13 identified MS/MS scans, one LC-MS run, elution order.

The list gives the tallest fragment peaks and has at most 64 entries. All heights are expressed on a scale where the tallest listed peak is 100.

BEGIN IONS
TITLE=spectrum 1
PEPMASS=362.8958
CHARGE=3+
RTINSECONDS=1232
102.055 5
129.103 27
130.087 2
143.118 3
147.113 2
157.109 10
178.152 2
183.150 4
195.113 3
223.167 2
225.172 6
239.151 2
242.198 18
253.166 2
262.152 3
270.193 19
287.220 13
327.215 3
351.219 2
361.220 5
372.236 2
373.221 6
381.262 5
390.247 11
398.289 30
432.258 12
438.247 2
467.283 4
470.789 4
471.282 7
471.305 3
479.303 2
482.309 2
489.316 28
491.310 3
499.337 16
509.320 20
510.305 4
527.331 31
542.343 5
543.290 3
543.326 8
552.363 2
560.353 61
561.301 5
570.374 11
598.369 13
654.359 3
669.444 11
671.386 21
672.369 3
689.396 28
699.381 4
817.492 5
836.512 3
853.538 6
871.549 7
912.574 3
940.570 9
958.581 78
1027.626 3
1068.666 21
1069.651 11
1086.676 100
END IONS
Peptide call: RIKEAVRSK [99%]
What each peak is: immonium E 102.06; y1-18 129.10; y1-17 130.09; y1 147.11; a2 242.20; b2-17 253.17; b2 270.19; int. AVR 327.22; y3-18 372.24; y3-17 373.22; b3-17 381.26; y3 390.25; b3 398.29; b8^2 470.79; y4-18 471.31; y4 489.32; a4 499.34; b4-18 509.32; b4-17 510.31; b4 527.33; y5-18 542.34; y5-17 543.33; y5 560.35; a5 570.37; b5 598.37; y6-18 671.39; y6-17 672.37; y6 689.40; y7 817.49; b7-17 836.51; b7 853.54; a8 912.57; b8 940.57; parent 1086.68

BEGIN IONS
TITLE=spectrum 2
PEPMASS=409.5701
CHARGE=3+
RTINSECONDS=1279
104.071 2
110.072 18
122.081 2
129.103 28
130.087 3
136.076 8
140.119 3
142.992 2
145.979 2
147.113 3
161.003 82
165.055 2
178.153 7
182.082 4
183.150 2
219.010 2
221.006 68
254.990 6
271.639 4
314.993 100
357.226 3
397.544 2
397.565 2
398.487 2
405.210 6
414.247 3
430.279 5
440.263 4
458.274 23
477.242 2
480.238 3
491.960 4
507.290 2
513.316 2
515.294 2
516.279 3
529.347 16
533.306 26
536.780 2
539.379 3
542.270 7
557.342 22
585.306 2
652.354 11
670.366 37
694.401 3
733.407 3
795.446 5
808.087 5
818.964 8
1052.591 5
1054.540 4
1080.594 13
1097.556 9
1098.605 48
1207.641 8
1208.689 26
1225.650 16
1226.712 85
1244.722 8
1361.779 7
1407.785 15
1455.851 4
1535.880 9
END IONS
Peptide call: RLSTVHTREK [99%]
What each peak is: immonium H 110.07; y1-18 129.10; y1-17 130.09; y1 147.11; b3 357.23; y3-18 414.25; a4 430.28; b4-18 440.26; b4 458.27; y4-18 515.29; y4-17 516.28; a5 529.35; y4 533.31; b5 557.34; y5-18 652.35; y5 670.37; b6 694.40; b7 795.45; y9-18 1052.59; b9 1080.59

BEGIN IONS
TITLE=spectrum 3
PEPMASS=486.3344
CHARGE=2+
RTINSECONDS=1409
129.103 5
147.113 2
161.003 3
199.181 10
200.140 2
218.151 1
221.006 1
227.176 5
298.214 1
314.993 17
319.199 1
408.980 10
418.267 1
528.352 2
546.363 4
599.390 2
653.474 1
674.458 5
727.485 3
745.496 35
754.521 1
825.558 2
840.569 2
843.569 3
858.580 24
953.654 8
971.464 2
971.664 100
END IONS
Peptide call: ILAKKVTAK [99%]
What each peak is: y1-18 129.10; y1 147.11; a2 199.18; y2-18 200.14; y2 218.15; b2 227.18; b3 298.21; y3 319.20; y4 418.27; y5-18 528.35; y5 546.36; b6 653.47; y6 674.46; y7-18 727.49; y7 745.50; b7 754.52; b8 825.56; y8-18 840.57; y8 858.58; parent 971.66

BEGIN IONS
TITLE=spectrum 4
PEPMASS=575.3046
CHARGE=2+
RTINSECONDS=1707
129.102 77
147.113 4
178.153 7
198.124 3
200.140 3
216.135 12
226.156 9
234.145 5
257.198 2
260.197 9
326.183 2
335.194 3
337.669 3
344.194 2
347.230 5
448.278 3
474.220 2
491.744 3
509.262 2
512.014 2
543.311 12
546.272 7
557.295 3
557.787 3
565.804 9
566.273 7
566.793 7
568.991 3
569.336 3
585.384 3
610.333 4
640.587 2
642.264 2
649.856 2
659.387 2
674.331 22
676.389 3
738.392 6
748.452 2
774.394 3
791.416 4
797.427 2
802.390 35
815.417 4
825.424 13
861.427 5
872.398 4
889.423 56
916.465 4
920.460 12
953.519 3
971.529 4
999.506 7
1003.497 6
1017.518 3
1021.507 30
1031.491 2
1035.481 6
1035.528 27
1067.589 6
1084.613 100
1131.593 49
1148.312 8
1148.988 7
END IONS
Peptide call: KTEDEVLTSK [99%]
What each peak is: y1-18 129.10; y1 147.11; y2-18 216.14; y2 234.15; y3 335.19; y4 448.28; b4 474.22; parent-17^2 566.79; y6 676.39; y7-17 774.39; y7 791.42; b7 815.42; b8 916.47; y8 920.46; b9 1003.50; y9 1021.51

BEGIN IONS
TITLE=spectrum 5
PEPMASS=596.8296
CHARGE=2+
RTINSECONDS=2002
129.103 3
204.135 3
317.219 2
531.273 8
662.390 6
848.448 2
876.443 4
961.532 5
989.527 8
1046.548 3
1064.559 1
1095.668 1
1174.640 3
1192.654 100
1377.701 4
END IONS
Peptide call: RMKDPTFLGK [90%]
What each peak is: y1-18 129.10; y2 204.14; y3 317.22; b4 531.27; y6 662.39; a7 848.45; b7 876.44; a8 961.53; b8 989.53; b9 1046.55; parent 1192.65

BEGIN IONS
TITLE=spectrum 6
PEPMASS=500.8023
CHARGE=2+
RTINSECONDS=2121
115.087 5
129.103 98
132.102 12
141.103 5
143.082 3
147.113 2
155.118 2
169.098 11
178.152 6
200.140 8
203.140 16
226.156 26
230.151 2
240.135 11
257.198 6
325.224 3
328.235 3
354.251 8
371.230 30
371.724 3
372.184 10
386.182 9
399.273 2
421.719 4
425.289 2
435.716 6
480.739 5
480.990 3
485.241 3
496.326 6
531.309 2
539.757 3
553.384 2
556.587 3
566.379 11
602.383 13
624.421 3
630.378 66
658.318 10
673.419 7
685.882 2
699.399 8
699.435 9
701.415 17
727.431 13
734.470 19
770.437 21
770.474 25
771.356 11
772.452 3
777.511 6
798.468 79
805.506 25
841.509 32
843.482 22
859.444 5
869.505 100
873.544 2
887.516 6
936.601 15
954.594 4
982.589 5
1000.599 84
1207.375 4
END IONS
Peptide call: KRM[+15.9949]VVPAAL [99%]
What each peak is: y1 132.10; y2 203.14; int. PAA 240.14; y4 371.23; b4 531.31; b5-64 566.38; a5 602.38; b5 630.38; a6 699.44; b6 727.43; b7-64 734.47; a7 770.47; b7 798.47; b8-64 805.51; a8 841.51; b8 869.51; parent 1000.60

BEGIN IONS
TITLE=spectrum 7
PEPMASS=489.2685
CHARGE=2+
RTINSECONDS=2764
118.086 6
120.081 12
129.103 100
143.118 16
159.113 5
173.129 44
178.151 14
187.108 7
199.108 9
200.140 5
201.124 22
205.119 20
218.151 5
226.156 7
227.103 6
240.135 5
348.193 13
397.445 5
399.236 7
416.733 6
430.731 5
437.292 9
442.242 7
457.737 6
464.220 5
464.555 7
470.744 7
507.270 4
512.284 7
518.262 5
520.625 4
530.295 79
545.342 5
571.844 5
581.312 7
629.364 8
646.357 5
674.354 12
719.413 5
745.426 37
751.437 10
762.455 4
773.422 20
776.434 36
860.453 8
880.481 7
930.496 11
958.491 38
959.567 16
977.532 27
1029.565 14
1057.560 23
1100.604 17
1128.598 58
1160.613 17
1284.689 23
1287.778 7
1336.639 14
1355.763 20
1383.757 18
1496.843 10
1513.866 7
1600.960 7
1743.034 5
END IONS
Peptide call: PEYKGVVSV [90%]
What each peak is: y1 118.09; y2-18 187.11; a2 199.11; y2 205.12; b2 227.10; b8^2 430.73; b4 518.26; a6 646.36; b6 674.35; a7 745.43; y7 751.44; b7 773.42; b8 860.45; y8 880.48; parent 977.53

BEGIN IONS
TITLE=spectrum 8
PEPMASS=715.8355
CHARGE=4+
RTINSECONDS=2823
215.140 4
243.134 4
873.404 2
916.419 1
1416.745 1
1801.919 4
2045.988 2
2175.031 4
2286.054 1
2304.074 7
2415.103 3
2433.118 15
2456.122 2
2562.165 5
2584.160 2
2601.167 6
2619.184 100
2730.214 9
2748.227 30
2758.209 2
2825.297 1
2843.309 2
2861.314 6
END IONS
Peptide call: LEGQEEEEDNRDSSMKLSFRARAY [90%]
What each peak is: a2 215.14; b2 243.13; y22^3 873.40; y23^3 916.42; y12 1416.75; y15 1801.92; y17 2045.99; y18 2175.03; y19-18 2286.05; y19 2304.07; y20-18 2415.10; y20 2433.12; y22-17 2601.17; y23-17 2730.21

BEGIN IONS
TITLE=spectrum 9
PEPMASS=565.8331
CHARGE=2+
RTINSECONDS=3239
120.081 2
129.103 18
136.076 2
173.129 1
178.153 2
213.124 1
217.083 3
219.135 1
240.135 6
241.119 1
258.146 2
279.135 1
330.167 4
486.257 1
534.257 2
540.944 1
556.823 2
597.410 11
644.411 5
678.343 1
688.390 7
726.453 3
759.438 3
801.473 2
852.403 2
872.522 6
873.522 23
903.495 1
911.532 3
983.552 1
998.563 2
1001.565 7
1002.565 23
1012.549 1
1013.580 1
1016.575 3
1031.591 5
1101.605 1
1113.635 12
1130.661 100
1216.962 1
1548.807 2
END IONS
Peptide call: KEFEPLLRV [99%]
What each peak is: immonium F 120.08; b2-18 240.14; b2-17 241.12; b2 258.15; b4 534.26; parent-18^2 556.82; y5 597.41; y6 726.45; y7 873.52; y8 1002.57; b8 1013.58; parent 1130.66

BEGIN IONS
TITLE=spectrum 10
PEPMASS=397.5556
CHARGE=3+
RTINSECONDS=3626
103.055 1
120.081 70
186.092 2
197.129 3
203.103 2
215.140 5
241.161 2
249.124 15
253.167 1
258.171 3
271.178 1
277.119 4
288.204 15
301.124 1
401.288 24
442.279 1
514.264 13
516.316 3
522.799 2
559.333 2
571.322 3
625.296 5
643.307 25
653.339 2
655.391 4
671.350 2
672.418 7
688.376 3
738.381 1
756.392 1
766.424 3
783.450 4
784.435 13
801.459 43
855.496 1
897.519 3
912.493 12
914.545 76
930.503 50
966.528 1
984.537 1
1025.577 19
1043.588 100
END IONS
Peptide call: FEIERDLRL [99%]
What each peak is: immonium F 120.08; a2 249.12; y2-17 271.18; b2 277.12; y2 288.20; y3 401.29; int. IERD 514.26; y4 516.32; y5-17 655.39; y5 672.42; y6-18 783.45; y6-17 784.44; y6 801.46; y7-17 897.52; y7 914.55; y8-18 1025.58; y8 1043.59

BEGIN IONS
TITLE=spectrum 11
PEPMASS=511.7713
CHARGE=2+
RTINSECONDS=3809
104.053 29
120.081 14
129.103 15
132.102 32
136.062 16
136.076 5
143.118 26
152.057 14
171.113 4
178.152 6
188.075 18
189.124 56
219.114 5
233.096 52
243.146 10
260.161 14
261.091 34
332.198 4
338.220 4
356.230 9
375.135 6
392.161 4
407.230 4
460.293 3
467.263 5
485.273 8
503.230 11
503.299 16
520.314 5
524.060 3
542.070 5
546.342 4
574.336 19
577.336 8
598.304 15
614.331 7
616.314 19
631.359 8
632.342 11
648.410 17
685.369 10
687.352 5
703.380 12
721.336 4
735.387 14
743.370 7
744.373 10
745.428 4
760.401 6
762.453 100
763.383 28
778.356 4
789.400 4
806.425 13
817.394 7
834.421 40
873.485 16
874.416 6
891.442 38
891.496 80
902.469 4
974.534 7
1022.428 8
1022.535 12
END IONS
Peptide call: MENKLFAGI [99%]
What each peak is: immonium M 104.05; immonium F 120.08; y1 132.10; y2-18 171.11; y2 189.12; int. FA 219.11; a2 233.10; int. NK 243.15; y3 260.16; b2 261.09; int. LFA 332.20; int. NKL 356.23; b3 375.14; y4 407.23; int. KLFA 460.29; int. ENKL 485.27; b4 503.23; int. NKLF 503.30; y5 520.31; b5-18 598.30; b5 616.31; y6 648.41; a6 735.39; y7-17 745.43; y7 762.45; b6 763.38; a7 806.43; b7-17 817.39; b7 834.42; y8-18 873.49; b8-17 874.42; b8 891.44; y8 891.50; parent 1022.54

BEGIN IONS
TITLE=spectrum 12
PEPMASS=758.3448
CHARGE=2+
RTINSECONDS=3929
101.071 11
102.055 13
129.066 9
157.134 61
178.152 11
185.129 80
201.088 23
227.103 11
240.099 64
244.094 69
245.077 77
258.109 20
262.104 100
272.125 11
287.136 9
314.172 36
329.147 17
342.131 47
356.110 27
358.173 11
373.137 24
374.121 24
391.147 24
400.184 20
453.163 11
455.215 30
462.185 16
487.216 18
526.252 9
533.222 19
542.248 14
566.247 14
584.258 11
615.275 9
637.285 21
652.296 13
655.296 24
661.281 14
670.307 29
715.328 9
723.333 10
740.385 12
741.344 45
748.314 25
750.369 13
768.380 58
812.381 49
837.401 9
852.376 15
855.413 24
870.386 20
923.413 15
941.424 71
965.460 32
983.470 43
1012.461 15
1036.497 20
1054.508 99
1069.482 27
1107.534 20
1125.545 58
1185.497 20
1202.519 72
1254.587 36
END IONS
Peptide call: ALEPEDLSQAAEQD [99%]
What each peak is: immonium Q 101.07; immonium E 102.06; a2 157.13; b2 185.13; int. AE 201.09; int. EP 227.10; int. EQ-18 240.10; y2-18 244.09; y2-17 245.08; int. EQ 258.11; y2 262.10; int. AAE 272.13; int. SQA 287.14; b3 314.17; int. AEQ 329.15; int. PED 342.13; int. SQAA 358.17; y3-18 373.14; y3-17 374.12; y3 391.15; int. QAAE 400.18; int. PEDL 455.22; y4 462.19; y5 533.22; int. PEDLS 542.25; b6-18 637.29; b6 655.30; y6 661.28; int. PEDLSQ 670.31; a7 740.39; y7 748.31; b7-18 750.37; b7 768.38; b8-18 837.40; b8 855.41; b9-18 965.46; b9 983.47; b10-18 1036.50; b10 1054.51; b11-18 1107.53; b11 1125.55; y11-17 1185.50; y11 1202.52; b12 1254.59

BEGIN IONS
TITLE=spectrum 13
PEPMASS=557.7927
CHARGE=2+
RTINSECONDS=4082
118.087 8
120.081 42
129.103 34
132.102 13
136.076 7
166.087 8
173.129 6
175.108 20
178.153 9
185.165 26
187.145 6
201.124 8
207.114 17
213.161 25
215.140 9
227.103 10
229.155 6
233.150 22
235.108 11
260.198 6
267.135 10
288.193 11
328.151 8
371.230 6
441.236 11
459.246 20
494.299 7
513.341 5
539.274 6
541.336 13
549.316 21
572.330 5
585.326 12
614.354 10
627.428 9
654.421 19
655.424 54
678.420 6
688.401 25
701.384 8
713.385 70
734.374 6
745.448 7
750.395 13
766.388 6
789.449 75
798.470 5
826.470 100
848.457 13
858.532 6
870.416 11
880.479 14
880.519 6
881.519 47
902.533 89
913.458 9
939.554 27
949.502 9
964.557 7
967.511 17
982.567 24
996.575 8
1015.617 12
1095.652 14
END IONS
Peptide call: FSSDALKVTF [90%]
What each peak is: immonium F 120.08; y1 166.09; a2 207.11; b2 235.11; y2 267.14; y4 494.30; y6 678.42; b8 848.46; y8 880.48; b9 949.50; y9 967.51
Likely also present: KELDVQIIGV/2 at m/z 557.33, with y1 118.09; y2 175.11; y3 288.19; b3 371.23; b5 585.33; b6 713.39; b7 826.47; b8 939.55; b9 996.58

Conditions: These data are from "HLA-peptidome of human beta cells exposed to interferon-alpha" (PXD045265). The sample was taken from Homo sapiens. Immunopeptidomics of the human ECN90 beta-cell line, resting or exposed to interferon-alpha, to see how the cytokine changes the HLA class I peptide repertoire. Only interferon-alpha-treated runs are present in this subset, with biological replicates split into odd and even HPLC fractions. Conditions of this sample: strain: ECN90 beta-cell line; material: pancreatic beta cells; treatment: interferon-alpha; fraction: odd HPLC fractions pool. No digest: the peptides were measured without adding a protease. The mass spectrometer used for acquisition was Q Exactive HF.